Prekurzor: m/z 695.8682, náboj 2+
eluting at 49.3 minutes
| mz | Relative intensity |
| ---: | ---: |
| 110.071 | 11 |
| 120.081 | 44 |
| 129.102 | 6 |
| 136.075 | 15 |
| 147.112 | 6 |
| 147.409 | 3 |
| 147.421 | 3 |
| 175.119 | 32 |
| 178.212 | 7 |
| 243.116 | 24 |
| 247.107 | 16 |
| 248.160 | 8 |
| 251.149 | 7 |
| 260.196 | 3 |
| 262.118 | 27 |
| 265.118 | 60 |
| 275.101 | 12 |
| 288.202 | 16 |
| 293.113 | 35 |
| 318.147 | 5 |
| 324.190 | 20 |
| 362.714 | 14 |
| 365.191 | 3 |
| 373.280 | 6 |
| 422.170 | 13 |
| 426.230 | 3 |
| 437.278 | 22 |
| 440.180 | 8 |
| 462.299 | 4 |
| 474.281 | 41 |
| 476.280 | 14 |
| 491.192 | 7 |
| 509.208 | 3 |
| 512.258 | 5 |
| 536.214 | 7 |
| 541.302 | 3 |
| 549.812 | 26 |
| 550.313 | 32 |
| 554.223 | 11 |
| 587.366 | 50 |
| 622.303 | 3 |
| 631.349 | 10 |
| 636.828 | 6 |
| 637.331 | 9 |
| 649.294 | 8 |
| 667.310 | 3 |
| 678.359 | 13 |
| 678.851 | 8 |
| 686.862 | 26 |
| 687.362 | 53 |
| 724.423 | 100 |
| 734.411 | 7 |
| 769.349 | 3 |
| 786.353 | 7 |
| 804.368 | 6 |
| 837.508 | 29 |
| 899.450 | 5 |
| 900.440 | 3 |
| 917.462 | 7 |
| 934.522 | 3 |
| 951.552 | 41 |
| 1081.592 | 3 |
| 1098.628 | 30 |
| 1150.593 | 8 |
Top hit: EYFNIHLWLR
Confidence in the match: 99%
Chemical formula: C68H95N17O15 | Theoretical neutral mass: 1389.7194 Da | Precursor error: +1.8 ppm | Share of listed intensity explained: 74% | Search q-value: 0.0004 | Measured neutral mass: 1389.722 Da | Residues whose order the peaks leave open: none
Ion assignments: 110.07 imm H, 120.08 imm F, 136.08 imm Y, 175.12 y1, 251.15 internal IH, 262.12 internal FN, 265.12 a2, 275.10 b2-H2O, 288.20 y2, 293.11 b2, 362.71 y5++, 365.19 internal NIH, 422.17 b3-H2O, 440.18 b3, 474.28 y3, 476.28 y7++, 512.26 internal FNIH, 536.21 b4-H2O, 541.30 y8-NH3++, 549.81 y8++, 550.31 internal IHLW, 554.22 b4, 587.37 y4, 631.35 y9++, 649.29 b5-H2O, 667.31 b5, 686.86 p-H2O++, 724.42 y5, 786.35 b6-H2O, 804.37 b6, 837.51 y6, 899.45 b7-H2O, 900.44 b7-H2O isotope, 934.52 y7-NH3, 951.55 y7, 1081.59 y8-NH3, 1098.63 y8

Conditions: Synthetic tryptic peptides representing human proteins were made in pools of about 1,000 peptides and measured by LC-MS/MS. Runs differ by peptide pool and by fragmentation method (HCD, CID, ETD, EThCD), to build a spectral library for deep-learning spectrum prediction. Data were collected with HCD fragmentation on Orbitrap Fusion ETD. Origin: chemical peptide synthesis.